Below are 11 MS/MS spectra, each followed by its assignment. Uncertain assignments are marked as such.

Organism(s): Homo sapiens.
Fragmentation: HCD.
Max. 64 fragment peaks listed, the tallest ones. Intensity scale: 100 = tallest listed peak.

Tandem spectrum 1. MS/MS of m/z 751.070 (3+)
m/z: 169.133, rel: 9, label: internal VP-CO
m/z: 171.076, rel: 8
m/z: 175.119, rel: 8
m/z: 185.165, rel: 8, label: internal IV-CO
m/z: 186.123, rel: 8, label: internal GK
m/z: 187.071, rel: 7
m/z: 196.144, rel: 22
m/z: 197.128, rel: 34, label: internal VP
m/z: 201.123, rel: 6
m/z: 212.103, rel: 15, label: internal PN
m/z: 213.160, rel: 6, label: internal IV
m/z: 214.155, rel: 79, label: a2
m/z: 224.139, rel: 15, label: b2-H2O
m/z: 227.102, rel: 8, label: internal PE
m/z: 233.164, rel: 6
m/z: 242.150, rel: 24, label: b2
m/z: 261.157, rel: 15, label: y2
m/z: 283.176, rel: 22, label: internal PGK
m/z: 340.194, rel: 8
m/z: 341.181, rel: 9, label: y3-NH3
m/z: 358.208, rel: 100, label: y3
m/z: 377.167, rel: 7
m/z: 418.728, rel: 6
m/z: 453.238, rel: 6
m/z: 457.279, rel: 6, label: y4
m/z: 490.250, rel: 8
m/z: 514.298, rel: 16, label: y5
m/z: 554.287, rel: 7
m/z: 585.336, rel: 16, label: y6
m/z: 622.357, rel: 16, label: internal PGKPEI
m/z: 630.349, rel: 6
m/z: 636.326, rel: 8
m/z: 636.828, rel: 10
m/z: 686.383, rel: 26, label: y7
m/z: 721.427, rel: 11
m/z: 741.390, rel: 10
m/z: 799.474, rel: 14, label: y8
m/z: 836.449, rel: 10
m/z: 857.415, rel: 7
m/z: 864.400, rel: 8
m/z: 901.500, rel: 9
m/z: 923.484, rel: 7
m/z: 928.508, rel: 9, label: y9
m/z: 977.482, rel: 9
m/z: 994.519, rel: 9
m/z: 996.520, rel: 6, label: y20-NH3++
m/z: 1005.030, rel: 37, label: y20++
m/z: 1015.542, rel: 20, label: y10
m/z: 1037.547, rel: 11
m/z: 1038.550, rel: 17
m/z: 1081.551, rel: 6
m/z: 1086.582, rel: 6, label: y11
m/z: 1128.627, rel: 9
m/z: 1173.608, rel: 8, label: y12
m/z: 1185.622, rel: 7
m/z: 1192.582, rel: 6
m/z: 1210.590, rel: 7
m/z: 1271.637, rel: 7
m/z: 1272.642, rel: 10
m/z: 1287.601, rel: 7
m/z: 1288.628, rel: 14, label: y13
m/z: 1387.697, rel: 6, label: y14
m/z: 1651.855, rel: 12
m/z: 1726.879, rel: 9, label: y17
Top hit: QIPGKPEIVDSASELTAGVPNK isolated at M+1 (highly likely)
Molecular formula: C98H164N26O34
Species: Homo sapiens

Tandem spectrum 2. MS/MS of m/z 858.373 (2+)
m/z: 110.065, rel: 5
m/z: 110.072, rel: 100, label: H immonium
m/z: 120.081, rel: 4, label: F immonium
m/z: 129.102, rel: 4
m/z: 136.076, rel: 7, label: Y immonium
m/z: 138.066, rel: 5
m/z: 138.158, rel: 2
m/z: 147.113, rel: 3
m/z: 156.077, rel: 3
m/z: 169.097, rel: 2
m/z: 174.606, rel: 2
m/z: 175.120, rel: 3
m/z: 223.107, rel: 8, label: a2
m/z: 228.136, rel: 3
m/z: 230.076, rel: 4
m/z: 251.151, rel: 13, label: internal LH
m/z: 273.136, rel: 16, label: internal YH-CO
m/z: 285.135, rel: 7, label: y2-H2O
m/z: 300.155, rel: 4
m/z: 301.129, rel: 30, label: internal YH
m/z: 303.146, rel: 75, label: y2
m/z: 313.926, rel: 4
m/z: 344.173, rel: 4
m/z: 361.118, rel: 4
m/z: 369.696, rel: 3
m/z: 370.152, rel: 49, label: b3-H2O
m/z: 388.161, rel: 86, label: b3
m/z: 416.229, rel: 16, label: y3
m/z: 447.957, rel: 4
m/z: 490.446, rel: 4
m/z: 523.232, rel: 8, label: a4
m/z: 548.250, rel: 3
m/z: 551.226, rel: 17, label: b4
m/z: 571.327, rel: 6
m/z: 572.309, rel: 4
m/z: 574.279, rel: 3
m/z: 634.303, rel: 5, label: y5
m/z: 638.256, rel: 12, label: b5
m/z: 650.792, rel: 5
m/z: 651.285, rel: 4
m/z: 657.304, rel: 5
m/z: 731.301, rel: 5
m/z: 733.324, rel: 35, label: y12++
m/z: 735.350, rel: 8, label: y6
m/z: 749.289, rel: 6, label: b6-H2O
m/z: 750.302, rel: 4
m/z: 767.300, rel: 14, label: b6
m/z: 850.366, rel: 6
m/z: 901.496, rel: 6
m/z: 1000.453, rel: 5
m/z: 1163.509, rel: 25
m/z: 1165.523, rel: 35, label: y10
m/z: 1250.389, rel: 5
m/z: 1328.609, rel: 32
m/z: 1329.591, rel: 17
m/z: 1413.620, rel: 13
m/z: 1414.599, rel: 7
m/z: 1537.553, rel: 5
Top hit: SYHYSEVDTSMLHF (almost certain)
Molecular formula: C77H106N18O25S
Species: Homo sapiens

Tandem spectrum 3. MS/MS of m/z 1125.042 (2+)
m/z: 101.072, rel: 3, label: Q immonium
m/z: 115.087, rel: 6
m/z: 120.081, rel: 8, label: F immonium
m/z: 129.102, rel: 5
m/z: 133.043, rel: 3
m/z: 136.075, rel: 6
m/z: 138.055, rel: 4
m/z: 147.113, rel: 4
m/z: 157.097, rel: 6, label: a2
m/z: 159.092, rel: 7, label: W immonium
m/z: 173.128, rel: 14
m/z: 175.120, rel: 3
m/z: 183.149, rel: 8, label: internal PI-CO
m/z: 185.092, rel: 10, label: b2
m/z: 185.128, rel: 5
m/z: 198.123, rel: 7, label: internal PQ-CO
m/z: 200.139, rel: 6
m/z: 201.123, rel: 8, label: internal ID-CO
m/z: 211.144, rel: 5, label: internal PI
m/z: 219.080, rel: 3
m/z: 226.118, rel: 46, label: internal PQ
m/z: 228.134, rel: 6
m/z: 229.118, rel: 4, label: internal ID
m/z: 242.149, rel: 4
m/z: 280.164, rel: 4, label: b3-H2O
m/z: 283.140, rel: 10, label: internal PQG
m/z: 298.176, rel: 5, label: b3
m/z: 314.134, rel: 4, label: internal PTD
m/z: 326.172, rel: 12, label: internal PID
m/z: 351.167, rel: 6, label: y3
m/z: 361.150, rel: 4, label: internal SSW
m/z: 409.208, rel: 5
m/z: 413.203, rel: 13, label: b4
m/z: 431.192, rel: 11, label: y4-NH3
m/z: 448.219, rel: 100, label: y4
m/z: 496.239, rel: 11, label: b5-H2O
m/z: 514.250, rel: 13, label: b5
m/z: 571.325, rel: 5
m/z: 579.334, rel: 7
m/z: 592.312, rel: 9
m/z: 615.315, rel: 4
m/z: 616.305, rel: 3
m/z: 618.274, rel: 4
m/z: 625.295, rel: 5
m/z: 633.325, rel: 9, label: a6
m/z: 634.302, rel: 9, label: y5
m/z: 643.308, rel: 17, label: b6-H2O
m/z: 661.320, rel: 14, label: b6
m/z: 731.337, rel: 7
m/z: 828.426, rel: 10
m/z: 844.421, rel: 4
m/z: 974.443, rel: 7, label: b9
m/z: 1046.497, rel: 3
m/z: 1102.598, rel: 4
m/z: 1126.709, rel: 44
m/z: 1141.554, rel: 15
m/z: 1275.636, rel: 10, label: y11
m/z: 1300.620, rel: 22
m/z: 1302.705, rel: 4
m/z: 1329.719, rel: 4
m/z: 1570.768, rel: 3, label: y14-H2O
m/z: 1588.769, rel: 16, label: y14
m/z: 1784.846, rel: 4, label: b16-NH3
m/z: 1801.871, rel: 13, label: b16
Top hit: SPIDTFPTDPIKESSWPQGF (highly likely)
Molecular formula: C104H149N23O33
Species: Homo sapiens

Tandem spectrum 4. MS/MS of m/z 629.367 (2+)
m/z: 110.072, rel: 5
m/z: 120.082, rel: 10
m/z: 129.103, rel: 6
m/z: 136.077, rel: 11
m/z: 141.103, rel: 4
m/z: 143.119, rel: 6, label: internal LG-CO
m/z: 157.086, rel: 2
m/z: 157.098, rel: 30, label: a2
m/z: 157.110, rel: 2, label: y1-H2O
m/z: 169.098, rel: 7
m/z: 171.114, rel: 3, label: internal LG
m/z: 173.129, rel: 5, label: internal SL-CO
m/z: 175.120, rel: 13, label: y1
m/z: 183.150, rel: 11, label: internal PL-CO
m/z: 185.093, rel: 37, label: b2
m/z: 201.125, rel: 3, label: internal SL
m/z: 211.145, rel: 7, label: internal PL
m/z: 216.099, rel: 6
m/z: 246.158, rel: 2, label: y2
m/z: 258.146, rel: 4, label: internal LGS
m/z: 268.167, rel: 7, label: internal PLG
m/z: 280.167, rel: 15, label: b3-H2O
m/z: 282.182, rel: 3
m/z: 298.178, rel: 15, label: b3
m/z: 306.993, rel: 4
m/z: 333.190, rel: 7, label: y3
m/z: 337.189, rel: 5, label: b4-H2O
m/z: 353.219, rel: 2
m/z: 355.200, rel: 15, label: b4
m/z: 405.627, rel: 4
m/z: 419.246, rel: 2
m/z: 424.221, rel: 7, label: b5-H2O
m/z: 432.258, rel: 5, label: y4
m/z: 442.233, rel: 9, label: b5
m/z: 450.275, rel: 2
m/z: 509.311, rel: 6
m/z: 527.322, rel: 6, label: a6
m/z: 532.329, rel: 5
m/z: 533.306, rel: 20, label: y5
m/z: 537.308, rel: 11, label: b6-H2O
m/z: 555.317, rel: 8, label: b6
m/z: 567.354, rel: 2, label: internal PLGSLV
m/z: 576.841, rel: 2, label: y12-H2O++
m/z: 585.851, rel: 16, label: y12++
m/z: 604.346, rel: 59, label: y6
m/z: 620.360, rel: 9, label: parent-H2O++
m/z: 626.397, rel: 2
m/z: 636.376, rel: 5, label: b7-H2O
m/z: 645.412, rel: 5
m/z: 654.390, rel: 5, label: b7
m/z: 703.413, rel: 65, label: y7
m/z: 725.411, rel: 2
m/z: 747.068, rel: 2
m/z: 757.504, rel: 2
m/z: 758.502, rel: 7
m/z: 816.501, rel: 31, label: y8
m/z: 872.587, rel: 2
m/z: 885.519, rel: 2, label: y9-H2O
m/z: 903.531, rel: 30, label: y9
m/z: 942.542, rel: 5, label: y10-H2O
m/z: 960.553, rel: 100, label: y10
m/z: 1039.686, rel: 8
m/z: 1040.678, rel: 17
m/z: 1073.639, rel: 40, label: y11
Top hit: SPLGSLVATVSAR (almost certain)
Molecular formula: C54H96N16O18
Species: Homo sapiens

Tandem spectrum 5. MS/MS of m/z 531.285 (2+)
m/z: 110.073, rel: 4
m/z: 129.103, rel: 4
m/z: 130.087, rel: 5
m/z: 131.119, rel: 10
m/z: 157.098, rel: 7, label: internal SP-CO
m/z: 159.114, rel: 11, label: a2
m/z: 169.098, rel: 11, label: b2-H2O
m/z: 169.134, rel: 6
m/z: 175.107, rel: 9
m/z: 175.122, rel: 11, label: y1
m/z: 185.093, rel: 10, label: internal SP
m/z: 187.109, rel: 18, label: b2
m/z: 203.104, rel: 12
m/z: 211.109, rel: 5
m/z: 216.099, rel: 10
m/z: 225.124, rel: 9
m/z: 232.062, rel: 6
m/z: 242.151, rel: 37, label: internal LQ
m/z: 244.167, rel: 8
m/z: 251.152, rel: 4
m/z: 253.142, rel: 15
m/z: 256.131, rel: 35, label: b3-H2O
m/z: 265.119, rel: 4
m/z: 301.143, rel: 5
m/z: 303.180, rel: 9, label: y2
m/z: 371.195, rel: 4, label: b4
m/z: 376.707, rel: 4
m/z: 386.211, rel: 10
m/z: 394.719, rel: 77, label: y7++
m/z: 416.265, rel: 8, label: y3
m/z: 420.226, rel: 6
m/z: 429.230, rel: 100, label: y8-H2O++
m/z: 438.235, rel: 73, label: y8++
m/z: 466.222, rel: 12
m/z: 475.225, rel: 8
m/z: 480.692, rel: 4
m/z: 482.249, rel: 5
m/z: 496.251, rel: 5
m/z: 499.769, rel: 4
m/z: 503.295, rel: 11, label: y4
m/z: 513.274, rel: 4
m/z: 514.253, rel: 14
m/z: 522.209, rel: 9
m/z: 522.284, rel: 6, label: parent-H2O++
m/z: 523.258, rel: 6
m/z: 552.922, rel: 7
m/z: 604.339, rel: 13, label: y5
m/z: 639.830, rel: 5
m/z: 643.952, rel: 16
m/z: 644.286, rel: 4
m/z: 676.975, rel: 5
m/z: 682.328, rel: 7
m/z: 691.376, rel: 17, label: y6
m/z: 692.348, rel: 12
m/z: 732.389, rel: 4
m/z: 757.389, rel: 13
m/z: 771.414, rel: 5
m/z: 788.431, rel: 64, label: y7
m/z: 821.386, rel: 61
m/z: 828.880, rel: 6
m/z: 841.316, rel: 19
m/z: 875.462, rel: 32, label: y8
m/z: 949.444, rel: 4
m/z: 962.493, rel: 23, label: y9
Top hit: VSSPSTSLQR (almost certain)
Molecular formula: C43H76N14O17
Species: Homo sapiens

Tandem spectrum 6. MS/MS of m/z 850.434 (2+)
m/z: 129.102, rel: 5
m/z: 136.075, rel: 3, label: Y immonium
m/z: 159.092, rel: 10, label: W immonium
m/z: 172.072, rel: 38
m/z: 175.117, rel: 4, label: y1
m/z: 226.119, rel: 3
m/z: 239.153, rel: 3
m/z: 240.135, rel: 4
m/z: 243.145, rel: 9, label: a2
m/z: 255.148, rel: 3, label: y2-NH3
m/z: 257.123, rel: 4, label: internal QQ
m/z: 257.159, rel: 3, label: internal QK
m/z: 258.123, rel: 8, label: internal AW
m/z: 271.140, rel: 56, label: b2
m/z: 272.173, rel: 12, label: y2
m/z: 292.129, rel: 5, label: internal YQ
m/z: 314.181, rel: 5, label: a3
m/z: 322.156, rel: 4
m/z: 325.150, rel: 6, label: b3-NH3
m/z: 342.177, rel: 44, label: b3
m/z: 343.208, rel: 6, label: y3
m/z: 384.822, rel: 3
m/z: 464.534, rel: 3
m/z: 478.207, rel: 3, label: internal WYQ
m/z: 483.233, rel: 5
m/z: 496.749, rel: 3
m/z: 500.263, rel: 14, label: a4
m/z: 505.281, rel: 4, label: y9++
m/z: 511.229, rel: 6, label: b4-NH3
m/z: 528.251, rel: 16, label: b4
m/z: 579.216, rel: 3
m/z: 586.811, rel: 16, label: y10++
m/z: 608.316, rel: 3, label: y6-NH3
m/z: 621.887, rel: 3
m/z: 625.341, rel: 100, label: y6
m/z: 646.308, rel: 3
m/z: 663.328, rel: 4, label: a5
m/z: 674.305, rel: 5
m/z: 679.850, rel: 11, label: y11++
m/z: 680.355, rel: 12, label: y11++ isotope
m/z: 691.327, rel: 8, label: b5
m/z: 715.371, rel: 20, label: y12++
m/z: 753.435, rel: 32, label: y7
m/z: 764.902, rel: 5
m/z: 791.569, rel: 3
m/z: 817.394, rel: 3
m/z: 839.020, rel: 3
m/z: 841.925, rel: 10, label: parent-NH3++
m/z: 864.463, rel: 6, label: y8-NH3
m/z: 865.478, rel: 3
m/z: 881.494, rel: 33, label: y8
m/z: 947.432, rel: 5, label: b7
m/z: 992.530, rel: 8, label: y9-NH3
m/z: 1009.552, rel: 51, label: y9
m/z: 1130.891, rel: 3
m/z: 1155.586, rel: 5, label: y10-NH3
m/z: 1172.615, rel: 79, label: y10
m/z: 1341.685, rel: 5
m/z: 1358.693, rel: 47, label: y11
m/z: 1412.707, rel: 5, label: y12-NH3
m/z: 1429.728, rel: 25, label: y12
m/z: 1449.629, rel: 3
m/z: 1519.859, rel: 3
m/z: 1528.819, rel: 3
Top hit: [Carbamyl]-NLAWYQQKPGQAPR (almost certain)
Molecular formula: C76H114N24O21

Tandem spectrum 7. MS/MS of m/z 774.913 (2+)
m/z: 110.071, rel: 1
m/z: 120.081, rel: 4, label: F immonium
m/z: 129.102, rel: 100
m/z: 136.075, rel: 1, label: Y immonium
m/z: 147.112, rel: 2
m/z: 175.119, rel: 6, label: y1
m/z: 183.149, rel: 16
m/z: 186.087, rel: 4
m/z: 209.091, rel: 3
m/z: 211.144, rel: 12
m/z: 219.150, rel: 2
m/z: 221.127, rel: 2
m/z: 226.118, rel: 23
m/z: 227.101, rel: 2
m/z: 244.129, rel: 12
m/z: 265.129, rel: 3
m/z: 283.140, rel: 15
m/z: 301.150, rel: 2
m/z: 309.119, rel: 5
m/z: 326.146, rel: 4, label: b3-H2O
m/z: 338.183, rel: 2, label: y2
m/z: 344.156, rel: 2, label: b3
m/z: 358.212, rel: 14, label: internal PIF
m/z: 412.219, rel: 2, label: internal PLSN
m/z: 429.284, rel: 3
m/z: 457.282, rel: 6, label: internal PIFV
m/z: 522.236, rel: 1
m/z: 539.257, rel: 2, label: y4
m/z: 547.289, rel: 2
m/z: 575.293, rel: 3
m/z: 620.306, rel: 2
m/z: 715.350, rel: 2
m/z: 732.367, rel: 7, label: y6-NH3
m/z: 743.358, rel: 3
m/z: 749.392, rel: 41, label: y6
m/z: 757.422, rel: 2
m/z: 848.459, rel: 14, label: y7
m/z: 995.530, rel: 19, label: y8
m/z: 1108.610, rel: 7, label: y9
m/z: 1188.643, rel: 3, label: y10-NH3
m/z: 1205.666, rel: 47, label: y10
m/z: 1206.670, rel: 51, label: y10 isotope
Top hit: [Carbamyl]-GDKPIFVPLSNYR (almost certain)
Molecular formula: C71H109N19O20
Species: Homo sapiens

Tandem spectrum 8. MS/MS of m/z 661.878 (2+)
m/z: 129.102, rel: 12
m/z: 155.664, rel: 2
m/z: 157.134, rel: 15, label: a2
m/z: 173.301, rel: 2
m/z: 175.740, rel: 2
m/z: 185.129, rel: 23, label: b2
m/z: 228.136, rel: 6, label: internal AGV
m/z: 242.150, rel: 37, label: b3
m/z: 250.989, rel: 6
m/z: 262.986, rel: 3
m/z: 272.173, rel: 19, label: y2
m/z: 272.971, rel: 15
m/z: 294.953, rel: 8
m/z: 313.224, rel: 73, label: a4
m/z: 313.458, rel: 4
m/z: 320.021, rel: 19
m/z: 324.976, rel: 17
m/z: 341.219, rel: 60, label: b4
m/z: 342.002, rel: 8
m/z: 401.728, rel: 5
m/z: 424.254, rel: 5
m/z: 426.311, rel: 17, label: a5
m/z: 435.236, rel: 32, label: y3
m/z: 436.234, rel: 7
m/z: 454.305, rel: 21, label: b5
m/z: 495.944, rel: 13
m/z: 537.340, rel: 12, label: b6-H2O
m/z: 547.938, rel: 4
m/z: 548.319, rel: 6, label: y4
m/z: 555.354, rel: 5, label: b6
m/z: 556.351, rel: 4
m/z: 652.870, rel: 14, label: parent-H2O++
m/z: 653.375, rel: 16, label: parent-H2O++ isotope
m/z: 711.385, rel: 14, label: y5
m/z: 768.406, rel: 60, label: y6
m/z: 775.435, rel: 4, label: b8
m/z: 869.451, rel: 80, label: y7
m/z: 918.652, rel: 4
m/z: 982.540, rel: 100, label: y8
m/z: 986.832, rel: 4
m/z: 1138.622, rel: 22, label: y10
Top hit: LAGVLTGYIYPR (almost certain)
Molecular formula: C63H99N15O16
Species: Homo sapiens

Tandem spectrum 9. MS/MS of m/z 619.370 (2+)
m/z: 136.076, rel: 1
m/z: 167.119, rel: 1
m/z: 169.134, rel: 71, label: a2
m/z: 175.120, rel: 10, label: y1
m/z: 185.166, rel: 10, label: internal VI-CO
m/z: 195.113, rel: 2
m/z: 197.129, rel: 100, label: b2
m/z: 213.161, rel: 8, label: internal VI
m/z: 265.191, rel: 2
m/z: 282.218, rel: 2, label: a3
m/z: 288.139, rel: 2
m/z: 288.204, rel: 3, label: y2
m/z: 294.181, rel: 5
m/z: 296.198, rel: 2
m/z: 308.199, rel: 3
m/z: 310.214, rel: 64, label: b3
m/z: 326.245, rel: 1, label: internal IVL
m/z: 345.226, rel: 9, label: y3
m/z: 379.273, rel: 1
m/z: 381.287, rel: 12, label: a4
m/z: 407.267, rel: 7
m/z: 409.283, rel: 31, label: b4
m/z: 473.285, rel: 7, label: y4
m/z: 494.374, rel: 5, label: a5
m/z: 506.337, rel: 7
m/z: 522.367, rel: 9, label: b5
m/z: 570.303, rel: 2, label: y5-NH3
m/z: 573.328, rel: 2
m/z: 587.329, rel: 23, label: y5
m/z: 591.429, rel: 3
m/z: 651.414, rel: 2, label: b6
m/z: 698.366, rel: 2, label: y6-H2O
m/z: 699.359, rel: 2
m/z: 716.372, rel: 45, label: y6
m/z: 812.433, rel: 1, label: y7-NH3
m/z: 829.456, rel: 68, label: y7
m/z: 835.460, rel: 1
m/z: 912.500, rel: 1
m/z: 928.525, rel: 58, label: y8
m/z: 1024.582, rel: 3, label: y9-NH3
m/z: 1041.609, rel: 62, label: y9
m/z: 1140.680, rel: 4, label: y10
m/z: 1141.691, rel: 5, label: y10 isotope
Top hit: PVIVLENQGLR (almost certain)
Molecular formula: C55H96N16O16
Species: Homo sapiens

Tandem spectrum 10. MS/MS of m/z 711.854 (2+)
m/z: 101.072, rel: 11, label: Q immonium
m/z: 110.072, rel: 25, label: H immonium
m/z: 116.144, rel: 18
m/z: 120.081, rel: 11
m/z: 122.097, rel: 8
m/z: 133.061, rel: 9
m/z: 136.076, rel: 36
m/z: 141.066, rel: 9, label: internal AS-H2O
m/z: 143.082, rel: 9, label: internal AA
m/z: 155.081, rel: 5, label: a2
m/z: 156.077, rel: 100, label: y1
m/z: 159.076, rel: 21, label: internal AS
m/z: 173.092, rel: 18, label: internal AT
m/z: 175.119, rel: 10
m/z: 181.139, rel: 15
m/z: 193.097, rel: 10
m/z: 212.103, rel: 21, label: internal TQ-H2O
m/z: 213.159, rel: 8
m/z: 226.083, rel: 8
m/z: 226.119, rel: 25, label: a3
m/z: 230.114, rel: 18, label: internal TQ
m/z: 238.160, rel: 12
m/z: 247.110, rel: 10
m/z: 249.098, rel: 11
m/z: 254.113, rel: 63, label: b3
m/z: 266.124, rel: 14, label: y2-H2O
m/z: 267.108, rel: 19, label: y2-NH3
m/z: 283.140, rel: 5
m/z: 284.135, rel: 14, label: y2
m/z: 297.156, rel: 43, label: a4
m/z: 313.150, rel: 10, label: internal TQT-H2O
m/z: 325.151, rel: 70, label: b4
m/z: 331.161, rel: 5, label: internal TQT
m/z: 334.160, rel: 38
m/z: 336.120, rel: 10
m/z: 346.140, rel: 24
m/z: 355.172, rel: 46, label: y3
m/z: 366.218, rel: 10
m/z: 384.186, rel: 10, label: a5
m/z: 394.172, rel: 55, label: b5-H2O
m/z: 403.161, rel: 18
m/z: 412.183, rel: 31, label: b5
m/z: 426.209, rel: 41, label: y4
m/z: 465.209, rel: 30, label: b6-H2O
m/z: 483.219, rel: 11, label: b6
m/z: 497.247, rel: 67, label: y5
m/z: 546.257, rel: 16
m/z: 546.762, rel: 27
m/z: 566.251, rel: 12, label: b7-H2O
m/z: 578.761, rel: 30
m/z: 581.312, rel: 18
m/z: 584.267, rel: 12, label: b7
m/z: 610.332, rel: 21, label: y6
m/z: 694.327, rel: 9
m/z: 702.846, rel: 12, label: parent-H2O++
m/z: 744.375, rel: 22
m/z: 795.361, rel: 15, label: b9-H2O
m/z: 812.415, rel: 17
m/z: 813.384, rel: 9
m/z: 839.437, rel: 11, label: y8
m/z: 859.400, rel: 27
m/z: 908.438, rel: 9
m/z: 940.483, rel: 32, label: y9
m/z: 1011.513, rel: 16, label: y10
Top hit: [Gln->pyro-Glu]-QAAASATQTIAAAQH (almost certain)
Molecular formula: C59H95N19O22
Species: Homo sapiens

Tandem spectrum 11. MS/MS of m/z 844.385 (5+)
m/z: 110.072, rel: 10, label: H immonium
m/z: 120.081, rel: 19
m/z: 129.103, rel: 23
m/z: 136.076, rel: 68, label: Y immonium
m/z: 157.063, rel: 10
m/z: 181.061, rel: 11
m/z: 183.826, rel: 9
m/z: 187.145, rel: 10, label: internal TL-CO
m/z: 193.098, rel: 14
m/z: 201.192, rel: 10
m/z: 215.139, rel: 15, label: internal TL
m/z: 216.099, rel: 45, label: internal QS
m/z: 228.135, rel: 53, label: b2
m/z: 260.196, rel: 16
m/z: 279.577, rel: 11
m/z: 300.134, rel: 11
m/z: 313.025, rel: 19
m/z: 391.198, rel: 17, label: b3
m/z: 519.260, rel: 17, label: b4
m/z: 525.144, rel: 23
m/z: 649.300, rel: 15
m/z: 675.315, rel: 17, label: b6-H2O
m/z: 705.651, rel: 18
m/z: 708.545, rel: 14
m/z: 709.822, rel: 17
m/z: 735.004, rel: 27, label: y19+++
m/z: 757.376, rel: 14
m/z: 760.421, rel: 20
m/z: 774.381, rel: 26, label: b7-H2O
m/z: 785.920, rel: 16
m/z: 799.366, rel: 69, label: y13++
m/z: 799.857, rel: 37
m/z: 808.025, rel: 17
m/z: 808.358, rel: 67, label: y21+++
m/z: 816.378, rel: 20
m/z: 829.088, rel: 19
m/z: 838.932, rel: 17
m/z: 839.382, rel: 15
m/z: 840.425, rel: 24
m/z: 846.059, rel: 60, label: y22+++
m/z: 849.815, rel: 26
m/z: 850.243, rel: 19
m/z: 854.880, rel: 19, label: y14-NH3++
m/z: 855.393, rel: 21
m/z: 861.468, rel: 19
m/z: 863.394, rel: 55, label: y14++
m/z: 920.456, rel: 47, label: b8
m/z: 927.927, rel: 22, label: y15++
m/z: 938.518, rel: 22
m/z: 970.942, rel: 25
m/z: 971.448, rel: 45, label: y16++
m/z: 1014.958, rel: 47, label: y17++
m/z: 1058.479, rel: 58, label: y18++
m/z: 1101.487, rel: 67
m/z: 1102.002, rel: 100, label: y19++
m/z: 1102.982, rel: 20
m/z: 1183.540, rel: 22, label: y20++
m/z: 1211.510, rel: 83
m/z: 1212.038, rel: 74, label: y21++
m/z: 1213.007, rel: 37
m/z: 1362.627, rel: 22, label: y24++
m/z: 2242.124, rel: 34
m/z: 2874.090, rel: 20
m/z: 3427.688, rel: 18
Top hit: LNYQSSVQGSSQSQSTLGYSSSSQ[Deamidated]QSSQYHPSHQAHRY (more likely than not) or LNYQSSVQGSSQSQSTLGYSSSSQQ[Deamidated]SSQYHPSHQAHRY (less likely) or LNYQSSVQGSSQSQSTLGYSSSSQQSSQ[Deamidated]YHPSHQAHRY (less likely) or LNYQSSVQGSSQSQSTLGYSSSSQQSSQYHPSHQ[Deamidated]AHRY (less likely)
The peaks do not settle the modification site.
Species: Homo sapiens